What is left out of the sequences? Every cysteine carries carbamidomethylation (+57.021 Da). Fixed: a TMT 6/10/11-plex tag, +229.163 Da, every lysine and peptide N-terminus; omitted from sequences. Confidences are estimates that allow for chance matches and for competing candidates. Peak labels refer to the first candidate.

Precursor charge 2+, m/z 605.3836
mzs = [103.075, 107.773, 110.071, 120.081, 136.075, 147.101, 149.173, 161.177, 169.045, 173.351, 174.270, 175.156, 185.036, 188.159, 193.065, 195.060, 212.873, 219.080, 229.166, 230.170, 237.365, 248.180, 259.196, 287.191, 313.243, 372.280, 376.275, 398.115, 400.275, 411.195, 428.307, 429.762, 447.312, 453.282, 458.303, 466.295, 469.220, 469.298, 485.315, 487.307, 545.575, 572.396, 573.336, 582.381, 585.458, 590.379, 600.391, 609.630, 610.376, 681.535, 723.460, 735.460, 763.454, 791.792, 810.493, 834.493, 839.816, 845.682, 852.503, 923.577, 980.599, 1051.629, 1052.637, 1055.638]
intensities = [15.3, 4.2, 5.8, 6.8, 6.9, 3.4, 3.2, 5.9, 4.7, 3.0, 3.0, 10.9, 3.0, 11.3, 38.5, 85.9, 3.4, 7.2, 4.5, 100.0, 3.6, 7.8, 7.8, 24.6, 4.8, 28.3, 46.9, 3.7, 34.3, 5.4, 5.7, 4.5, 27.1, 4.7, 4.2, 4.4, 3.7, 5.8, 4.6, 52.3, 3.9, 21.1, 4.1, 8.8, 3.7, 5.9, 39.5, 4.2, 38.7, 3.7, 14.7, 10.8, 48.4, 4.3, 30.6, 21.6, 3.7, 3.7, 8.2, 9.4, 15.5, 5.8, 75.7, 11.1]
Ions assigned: 376.275 -> y1 +K; 447.312 -> y2 +A; 610.376 -> y3 +Y; 723.460 -> y4 +L; 810.493 -> y5 +S; 923.577 -> y6 +L; 287.191 -> b1 +G; 400.275 -> b2 +L; 487.307 -> b3 +S; 600.391 -> b4 +L; 763.454 -> b5 +Y; 834.493 -> b6 +A; 453.282 -> y6-H2O^2+; 469.298 -> b3-H2O; 582.381 -> b4-H2O; 259.196 -> a1; 372.280 -> a2; 572.396 -> a4; 735.460 -> a5; 136.075 -> immonium Y; 230.170 -> whole tag
Possible peptides:
* GLSLYAK (99%)
Modifications: only the fixed ones; Chemical formula: C51[13C]8H98N10[15N]2O14; Precursor error: -0.7 ppm; Bonds covered: 6 of 6; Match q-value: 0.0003; From protein: Alpha-1-acid glycoprotein 1 (Orm1, Q60590); Location: 142-148; Organism: Mus musculus; Order taken from the database: none

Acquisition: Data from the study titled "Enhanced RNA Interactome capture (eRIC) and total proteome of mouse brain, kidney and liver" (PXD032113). Sample source (organism): Mus musculus. Organ cryosections UV-crosslinked (254 nm) or not, lysed, poly(A) RNPs captured on LNA2.T beads and RNase-eluted; SP3 digestion, TMT10plex labelling, high-pH fractionation; nano-LC C18 on Orbitrap Fusion Lumos, positive DDA. Conditions of this sample: strain: C57BL/6J; genotype: wild type. The peptides result from digestion with trypsin. The mass spectrometer was Orbitrap Fusion Lumos.